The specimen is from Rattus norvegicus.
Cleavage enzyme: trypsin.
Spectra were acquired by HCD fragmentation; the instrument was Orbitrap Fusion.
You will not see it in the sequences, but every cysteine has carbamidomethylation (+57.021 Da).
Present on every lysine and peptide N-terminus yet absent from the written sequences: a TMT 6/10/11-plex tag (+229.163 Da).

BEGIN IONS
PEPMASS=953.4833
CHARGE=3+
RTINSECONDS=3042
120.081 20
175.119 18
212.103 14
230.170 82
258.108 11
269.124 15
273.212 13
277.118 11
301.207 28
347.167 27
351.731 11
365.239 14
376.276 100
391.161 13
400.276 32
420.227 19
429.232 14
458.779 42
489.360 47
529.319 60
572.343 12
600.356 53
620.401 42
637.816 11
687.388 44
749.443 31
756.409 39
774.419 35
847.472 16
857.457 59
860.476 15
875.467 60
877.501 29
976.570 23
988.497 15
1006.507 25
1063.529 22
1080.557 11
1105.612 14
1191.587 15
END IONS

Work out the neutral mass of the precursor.
2857.428 Da, calculated as (m/z − 1.00728) × 3.

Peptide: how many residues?
Peptide length = 22 residues.

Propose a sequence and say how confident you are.
#1 AVEASSTMGQTAENFEVQEMLK | 99%

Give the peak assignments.
y1 (376.276), y2 (489.360), y3 (620.401), y4 (749.443), y5 (877.501), y6 (976.570), y7 (1105.612), b1 (301.207), b2 (400.276), b3 (529.319), b4 (600.356), b5 (687.388), b6 (774.419), b7 (875.467), b8 (1006.507), b9 (1063.529), b10 (1191.587), y5-17 (860.476), b6-18 (756.409), b7-18 (857.457), b8-18 (988.497), a1 (273.212), a7 (847.472), int(QE) (258.108), int(FE) (277.118), int(ENF) (391.161), F immonium (120.081), cleaved tag (230.170)

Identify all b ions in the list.
b1, b2, b3, b4, b5, b6, b7, b8, b9 and b10.

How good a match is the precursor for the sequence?
A theoretical m/z of 953.4821 puts the error at +1.3 ppm.